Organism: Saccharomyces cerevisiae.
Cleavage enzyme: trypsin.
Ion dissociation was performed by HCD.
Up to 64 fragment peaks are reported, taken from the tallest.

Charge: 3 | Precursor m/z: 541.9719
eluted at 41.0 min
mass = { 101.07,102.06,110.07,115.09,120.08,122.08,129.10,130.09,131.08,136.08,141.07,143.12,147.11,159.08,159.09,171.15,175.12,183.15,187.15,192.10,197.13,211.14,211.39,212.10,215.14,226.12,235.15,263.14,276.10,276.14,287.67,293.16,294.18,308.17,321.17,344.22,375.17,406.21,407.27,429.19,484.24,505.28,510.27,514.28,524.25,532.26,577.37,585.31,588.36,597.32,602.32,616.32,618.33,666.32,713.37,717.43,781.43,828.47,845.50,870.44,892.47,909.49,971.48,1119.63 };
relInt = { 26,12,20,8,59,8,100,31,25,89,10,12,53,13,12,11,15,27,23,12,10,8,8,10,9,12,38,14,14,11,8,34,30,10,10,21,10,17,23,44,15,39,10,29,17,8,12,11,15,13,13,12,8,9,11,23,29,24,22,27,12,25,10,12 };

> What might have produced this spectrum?
VYKNPIQGM(ox)AVIFK, near certain, 99%

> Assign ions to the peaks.
147.11: y1+ +K
294.18: y2+ +F
407.27: y3+ +I
577.37: y5+ +AV
781.43: y7+ +GM(ox)
909.49: y8+ +Q
1119.63: y10+ +PI
263.14: b2+ +VY
505.28: b4+ +KN
129.10: y1-H2O+
130.09: y1-NH3+
717.43: y7-CH4SO+
845.50: y8-CH4SO+
892.47: y8-NH3+
585.31: b5-NH3+
293.16: b5-NH3++
235.15: a2+
276.10: int GM(ox)A
375.17: int GM(ox)AV
406.21: int YKN
101.07: Imm-Q
120.08: Imm-F
136.08: Imm-Y

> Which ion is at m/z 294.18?
m/z 294.18 is assigned as y2+, that is, the last 2 residues (FK), charge 1+.

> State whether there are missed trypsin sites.
1, located after K3.

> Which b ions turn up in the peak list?
b2 and b4.